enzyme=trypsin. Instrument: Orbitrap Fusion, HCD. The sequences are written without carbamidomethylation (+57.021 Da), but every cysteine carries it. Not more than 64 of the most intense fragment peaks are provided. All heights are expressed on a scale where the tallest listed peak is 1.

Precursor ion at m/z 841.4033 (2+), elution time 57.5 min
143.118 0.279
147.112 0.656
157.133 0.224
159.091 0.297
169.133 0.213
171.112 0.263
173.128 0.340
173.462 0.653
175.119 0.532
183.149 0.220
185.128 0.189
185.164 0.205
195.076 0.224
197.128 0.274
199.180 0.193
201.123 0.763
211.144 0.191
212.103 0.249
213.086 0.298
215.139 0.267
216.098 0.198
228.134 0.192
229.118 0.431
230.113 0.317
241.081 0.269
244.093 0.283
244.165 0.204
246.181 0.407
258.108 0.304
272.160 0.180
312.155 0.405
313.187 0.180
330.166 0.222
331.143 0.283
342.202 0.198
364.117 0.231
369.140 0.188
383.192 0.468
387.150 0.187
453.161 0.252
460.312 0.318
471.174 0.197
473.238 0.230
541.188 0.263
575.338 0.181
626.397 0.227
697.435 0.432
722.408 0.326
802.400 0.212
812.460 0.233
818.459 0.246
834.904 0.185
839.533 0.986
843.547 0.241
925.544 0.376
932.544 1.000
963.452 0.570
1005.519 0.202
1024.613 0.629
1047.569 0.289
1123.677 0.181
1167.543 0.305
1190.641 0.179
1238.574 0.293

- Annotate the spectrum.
  147.112 [y1] | 230.113 [a2] | 241.081 [b2-NH3] | 246.181 [y2] | 258.108 [b2] | 312.155 [int(DTI-H2O)] | 330.166 [int(DTI)] | 364.117 [int(TM(ox)D)] | 369.140 [b3-H2O] | 387.150 [b3] | 460.312 [y4] | 471.174 [b4-NH3] | 473.238 [int(DPIF)] | 575.338 [y5] | 722.408 [y6] | 818.459 [y7-NH3] | 932.544 [y8] | 1047.569 [y9]

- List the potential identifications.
  QEETM(ox)DPIFDTIVK
Confidence: 0.99

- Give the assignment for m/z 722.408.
  The m/z 722.408 peak is y6, meaning the last 6 residues (FDTIVK), charge 1+.

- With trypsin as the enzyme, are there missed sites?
  Missed sites: 0.

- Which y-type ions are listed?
  y1, y2, y4, y5, y6, y8 and y9.

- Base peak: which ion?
  m/z 932.544 represents y8, namely the last 8 residues (PIFDTIVK), charge 1+.